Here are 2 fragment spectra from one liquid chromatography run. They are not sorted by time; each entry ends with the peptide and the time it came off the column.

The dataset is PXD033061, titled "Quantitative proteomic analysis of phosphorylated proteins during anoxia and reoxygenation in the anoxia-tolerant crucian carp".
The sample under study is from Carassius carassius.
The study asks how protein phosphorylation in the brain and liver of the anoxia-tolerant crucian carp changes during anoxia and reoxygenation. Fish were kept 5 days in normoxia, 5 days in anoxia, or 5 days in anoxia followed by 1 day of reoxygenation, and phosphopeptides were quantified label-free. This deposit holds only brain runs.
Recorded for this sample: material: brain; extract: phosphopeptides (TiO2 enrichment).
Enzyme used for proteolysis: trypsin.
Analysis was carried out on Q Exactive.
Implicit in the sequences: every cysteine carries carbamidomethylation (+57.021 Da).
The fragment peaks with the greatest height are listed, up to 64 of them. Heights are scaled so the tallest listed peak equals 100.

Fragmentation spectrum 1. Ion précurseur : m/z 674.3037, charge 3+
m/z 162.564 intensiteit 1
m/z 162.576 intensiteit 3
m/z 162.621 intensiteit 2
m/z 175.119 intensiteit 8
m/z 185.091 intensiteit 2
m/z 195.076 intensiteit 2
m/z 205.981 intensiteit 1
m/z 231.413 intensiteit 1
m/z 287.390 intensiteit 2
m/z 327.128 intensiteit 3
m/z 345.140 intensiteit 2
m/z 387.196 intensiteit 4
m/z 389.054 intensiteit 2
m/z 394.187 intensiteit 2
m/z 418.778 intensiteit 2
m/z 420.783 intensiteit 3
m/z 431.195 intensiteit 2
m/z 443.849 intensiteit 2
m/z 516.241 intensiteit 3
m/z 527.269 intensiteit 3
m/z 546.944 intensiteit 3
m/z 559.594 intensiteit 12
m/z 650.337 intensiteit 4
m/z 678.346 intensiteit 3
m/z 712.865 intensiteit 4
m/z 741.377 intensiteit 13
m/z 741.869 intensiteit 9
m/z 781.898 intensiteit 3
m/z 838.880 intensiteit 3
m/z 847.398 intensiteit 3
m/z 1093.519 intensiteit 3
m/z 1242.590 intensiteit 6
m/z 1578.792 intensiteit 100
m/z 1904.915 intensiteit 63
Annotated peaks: 175.119 y1, 387.196 y3, 516.241 y4, 394.187 y6²⁺, 1242.590 y10, 678.346 y11²⁺, 838.880 y14²⁺, 559.594 y14³⁺, 345.140 b3, 712.865 y12-H3PO4²⁺, 741.377 y13-H3PO4²⁺, 1578.792 y14-H3PO4, 847.398 y15-H3PO4²⁺, 327.128 b3-H2O
Best match: QTDPGS[+79.9663]LENLVRDEPDR
Conf.: very strong
Competing matches: none
RT (min): 87.8

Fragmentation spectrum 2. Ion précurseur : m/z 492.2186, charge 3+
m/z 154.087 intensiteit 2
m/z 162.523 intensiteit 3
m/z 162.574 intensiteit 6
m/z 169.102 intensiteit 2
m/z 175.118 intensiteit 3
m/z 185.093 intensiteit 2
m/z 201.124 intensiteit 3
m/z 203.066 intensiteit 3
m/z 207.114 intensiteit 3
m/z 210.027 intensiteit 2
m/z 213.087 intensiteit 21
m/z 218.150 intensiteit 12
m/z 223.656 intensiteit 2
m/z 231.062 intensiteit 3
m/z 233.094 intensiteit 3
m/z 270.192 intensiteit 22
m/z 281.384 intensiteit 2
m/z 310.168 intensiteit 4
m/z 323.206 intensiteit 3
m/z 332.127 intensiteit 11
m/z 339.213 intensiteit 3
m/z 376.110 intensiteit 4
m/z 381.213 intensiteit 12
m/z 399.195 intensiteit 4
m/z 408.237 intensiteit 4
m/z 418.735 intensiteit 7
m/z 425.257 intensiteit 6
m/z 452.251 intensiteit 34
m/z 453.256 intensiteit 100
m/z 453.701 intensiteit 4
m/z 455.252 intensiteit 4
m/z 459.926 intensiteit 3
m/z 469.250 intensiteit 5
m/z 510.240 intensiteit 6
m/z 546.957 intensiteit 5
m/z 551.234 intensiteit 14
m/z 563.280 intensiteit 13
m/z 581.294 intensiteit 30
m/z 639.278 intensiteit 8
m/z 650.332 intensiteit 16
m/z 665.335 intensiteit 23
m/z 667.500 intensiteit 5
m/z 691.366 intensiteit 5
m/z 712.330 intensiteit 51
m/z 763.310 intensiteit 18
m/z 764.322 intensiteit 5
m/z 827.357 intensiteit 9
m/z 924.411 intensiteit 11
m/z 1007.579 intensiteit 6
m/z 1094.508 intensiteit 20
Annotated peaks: 218.150 y2, 381.213 y3, 452.251 y4, 581.294 y5, 712.330 y6, 827.357 y7, 924.411 y8, 270.192 b2, 551.234 b4, 763.310 b6, 201.124 y2-NH3, 563.280 y5-H2O, 453.701 y8-H2O²⁺, 339.213 b3-H3PO4, 453.256 b4-H3PO4, 665.335 b6-H3PO4, 185.093 int. PD-CO, 213.087 int. PD, 332.127 int. MEA
Best match: RLS[+79.9663]NPDMEAYAK
Conf.: very strong
Competing matches: none
RT (min): 45.4